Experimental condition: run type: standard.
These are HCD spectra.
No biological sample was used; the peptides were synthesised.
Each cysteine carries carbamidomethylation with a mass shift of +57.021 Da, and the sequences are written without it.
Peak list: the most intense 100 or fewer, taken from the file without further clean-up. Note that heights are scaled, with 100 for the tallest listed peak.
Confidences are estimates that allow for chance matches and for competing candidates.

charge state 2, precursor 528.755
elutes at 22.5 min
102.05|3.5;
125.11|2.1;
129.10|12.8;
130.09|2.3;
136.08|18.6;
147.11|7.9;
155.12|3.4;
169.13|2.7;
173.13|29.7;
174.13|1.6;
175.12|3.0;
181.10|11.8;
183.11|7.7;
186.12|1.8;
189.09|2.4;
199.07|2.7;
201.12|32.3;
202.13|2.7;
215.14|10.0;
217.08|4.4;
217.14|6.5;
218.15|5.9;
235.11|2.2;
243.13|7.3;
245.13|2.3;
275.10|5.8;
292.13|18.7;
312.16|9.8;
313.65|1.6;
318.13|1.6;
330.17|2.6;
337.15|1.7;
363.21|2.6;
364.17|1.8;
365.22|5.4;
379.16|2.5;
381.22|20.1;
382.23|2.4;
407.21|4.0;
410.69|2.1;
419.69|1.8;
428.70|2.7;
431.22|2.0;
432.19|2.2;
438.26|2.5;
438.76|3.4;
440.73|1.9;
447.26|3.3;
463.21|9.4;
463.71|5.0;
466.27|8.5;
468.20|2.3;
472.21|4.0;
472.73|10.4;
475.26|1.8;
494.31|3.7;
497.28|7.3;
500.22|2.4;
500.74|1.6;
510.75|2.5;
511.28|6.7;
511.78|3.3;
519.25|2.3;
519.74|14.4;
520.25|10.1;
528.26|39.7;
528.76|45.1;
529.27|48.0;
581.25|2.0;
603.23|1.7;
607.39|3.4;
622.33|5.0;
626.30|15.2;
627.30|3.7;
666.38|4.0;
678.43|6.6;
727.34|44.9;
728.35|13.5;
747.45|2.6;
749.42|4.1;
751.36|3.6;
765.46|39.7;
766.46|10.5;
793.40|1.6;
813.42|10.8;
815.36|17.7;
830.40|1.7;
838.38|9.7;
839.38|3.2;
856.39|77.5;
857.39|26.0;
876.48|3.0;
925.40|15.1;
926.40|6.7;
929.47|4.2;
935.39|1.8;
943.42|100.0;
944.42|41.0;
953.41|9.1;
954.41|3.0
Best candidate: LSETCTFAK
P(correct): 0.99
Calculated mass: 1055.4957 Da
Observed mass: 1055.495 Da
Interpreted peaks:
m/z 147.11: y(1)
m/z 218.15: y(2)
m/z 365.22: y(3)
m/z 466.27: y(4)
m/z 626.30: y(5)
m/z 313.65: y(5)++
m/z 727.34: y(6)
m/z 364.17: y(6)++
m/z 856.39: y(7)
m/z 428.70: y(7)++
m/z 943.42: y(8)
m/z 472.21: y(8)++
m/z 201.12: b(2)
m/z 330.17: b(3)
m/z 431.22: b(4)
m/z 129.10: y(1)-H2O
m/z 130.09: y(1)-NH3
m/z 838.38: y(7)-H2O
m/z 419.69: y(7)-H2O++
m/z 925.40: y(8)-H2O
m/z 463.21: y(8)-H2O++
m/z 183.11: b(2)-H2O
m/z 312.16: b(3)-H2O
m/z 173.13: a(2)
m/z 519.74: parent-H2O++
m/z 189.09: int. SE-CO
m/z 199.07: int. SE-H2O
m/z 217.08: int. SE
m/z 318.13: int. SET
m/z 102.05: imm. E
m/z 174.13: a(2) isotope
m/z 202.13: b(2) isotope
m/z 463.71: y(8)-H2O++ isotope
m/z 627.30: y(5) isotope
m/z 728.35: y(6) isotope
m/z 839.38: y(7)-H2O isotope
m/z 857.39: y(7) isotope
m/z 926.40: y(8)-H2O isotope
m/z 944.42: y(8) isotope